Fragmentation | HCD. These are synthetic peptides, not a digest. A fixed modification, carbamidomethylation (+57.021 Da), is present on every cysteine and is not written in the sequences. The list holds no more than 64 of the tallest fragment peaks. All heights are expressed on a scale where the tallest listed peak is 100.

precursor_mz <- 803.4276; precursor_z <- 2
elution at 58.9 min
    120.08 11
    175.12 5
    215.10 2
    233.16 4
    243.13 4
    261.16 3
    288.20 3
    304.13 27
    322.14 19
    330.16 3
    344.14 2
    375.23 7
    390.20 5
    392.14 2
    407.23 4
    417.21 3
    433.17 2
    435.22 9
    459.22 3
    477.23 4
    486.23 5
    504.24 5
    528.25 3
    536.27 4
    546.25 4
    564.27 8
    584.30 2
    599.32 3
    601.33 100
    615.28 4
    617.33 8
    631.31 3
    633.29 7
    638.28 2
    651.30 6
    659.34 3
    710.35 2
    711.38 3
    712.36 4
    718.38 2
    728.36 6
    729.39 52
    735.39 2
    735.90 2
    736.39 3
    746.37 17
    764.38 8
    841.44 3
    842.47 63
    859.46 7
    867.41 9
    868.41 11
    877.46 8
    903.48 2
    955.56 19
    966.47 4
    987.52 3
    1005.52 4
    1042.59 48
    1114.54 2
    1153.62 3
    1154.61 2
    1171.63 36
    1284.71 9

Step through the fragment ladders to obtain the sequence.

Precursor m/z 803.4276, charge 2+, neutral mass 1604.841 Da.

The y ladder begins at 19.018 (water plus a proton) and is read from the C-terminus:
y1 175.12: +156.10 = R
y2 288.20: +113.08 = L/I
y3 375.23: +87.03 = S
y5 601.33: +226.10 = a gap that may be E + P (this step gives no order)
y6 729.39: +128.06 = Q
y7 842.47: +113.08 = L/I
y8 955.56: +113.09 = L/I
y9 1042.59: +87.03 = S
y10 1171.63: +129.04 = E
y11 1284.71: +113.08 = L/I
The whole peptide (MH+) lies 321.14 above the last y ion, matching residues left unassigned

From the N-terminus, the b series, with one proton (1.007) as its origin:
b? 322.14: +321.13 = residues left unassigned
b? 435.22: +113.08 = L/I
b? 564.27: +129.05 = E
b? 651.30: +87.03 = S
b? 764.38: +113.08 = L/I
b? 877.46: +113.08 = L/I
b? 1005.52: +128.06 = Q

Combined: [321.13 Da]LESLLQ[226.10 Da]SLR. These steps give only the mass of each gap. I and L are not distinguished.

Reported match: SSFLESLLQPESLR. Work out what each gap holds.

- SSF: calculated 321.132, observed 321.13
- PE: calculated 226.095, observed 226.10
Calculated mass 1604.841 Da; observed 1604.841 Da.

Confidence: 99%
Ions assigned: [(601.33, "y5"), (842.47, "y7"), (729.39, "y6"), (1042.59, "y9"), (1171.63, "y10"), (304.13, "b3-H2O"), (955.56, "y8"), (322.14, "b3"), (746.37, "b7-H2O"), (120.08, "imm F"), (435.22, "b4"), (1284.71, "y11"), (564.27, "b5"), (764.38, "b7"), (877.46, "b8"), (859.46, "b8-H2O"), (633.29, "b6-H2O"), (375.23, "y3"), (651.30, "b6"), (390.20, "internal-FLE"), (175.12, "y1"), (243.13, "internal-LE"), (712.36, "y6-NH3"), (546.25, "b5-H2O"), (477.23, "internal-SFLE"), (407.23, "a4"), (1005.52, "b9"), (536.27, "a5"), (233.16, "internal-FL-CO"), (736.39, "a7"), (261.16, "internal-FL"), (987.52, "b9-H2O"), (711.38, "y6-H2O"), (1153.62, "y10-H2O"), (288.20, "y2"), (330.16, "internal-LES"), (417.21, "b4-H2O"), (1154.61, "y10-NH3"), (584.30, "y5-NH3")]